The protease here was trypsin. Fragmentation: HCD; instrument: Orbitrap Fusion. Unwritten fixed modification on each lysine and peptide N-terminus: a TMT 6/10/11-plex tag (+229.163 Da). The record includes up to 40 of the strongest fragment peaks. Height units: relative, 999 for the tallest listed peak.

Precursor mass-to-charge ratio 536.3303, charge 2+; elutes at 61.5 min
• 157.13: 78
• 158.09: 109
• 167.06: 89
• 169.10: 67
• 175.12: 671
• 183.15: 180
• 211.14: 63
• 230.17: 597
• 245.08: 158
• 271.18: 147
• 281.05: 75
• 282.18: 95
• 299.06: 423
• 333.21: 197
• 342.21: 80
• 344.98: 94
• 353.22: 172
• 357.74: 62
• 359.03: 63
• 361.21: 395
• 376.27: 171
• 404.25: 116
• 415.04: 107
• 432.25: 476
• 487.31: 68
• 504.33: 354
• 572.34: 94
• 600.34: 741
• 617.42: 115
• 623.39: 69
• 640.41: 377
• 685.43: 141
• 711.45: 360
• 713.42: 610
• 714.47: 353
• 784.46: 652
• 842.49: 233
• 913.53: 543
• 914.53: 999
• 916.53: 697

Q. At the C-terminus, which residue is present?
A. It is arginine (R).

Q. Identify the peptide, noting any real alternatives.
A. MAPALAIR (very strong)

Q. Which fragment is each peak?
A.
y1	175.12
y6	640.41
y7	711.45
b1	361.21
b2	432.25
b4	600.34
b5	713.42
b6	784.46
y1-NH3	158.09
y2-NH3	271.18
y3-NH3	342.21
y6-NH3	623.39
a1	333.21
a2	404.25
a4	572.34
a5	685.43
int. AP	169.10
int. PAL	282.18
int. APAL	353.22
tag ion	230.17

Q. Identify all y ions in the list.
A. y1, y6 and y7.